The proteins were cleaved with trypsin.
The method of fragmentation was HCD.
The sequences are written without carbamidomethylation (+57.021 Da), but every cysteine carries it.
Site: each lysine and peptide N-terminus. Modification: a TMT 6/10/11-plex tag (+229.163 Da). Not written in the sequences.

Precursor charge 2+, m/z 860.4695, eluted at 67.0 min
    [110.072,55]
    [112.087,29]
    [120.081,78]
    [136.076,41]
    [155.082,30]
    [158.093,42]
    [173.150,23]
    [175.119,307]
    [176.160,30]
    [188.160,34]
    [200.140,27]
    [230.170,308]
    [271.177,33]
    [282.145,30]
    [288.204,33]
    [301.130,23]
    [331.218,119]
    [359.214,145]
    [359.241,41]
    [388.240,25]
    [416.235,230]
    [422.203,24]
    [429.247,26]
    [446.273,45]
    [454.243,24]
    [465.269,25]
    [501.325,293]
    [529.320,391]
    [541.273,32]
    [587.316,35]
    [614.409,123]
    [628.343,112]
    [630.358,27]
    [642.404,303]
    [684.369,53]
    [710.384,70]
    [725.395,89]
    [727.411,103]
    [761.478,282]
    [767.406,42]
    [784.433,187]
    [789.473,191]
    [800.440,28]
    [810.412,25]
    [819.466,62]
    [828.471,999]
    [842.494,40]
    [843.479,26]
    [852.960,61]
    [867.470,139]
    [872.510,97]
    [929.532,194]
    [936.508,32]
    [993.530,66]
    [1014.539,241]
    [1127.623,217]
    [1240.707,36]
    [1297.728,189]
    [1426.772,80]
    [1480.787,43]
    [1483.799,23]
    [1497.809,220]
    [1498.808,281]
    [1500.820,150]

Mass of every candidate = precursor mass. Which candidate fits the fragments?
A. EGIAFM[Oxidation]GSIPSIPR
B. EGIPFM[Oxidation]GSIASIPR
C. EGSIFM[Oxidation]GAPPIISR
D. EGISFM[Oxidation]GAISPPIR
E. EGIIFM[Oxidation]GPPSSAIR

The peptide is EGIIFM[Oxidation]GPPSSAIR (E).

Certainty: confident
Explained peaks: 112.09 (R-NH3 immonium) | 120.08 (F immonium) | 158.09 (y1-NH3) | 175.12 (y1) | 230.17 (cleaved tag) | 271.18 (y2-NH3) | 282.15 (int. PPS) | 288.20 (y2) | 331.22 (a1) | 359.21 (b1) | 359.24 (y3) | 388.24 (a2) | 416.24 (b2) | 429.25 (y4-NH3) | 446.27 (y4) | 501.33 (a3) | 529.32 (b3) | 614.41 (a4) | 630.36 (y6) | 642.40 (b4) | 710.38 (y7-NH3) | 727.41 (y7) | 761.48 (a5) | 767.41 (y8-NH3) | 784.43 (y8) | 789.47 (b5) | 828.47 (precursor-CH4SO 2+) | 867.47 (y9-CH4SO) | 872.51 (b6-CH4SO) | 929.53 (b7-CH4SO) | 936.51 (b6) | 993.53 (b7) | 1014.54 (y10-CH4SO) | 1127.62 (y11-CH4SO) | 1240.71 (y12-CH4SO) | 1297.73 (y13-CH4SO)